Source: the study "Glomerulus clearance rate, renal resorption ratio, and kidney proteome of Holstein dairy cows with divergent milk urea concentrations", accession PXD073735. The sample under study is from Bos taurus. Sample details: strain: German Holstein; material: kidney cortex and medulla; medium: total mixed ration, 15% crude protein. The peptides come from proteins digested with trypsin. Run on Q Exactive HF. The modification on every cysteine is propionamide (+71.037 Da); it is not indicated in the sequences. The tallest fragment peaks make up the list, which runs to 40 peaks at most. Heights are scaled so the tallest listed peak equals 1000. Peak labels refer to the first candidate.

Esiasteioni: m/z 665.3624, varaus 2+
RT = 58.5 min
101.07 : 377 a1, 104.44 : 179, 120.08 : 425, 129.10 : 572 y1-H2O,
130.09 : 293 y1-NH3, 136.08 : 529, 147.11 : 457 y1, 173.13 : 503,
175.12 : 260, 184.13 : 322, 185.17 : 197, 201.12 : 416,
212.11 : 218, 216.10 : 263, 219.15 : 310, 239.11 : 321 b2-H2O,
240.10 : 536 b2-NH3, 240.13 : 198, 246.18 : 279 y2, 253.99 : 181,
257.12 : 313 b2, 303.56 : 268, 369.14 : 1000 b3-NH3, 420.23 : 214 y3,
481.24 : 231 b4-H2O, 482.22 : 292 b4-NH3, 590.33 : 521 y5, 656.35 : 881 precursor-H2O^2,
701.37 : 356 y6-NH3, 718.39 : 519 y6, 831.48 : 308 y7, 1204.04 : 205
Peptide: QQELIQGICVK, 0.99
Calculated mass: 1328.7122 Da; Mass error: -1.5 ppm; Explained intensity: 63%; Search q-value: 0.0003; Protein: Sideroflexin-2 (SFXN2, Q5EA43); Neutral mass: 1328.710 Da; Residues whose order the peaks leave open: E3-L4, G7-I8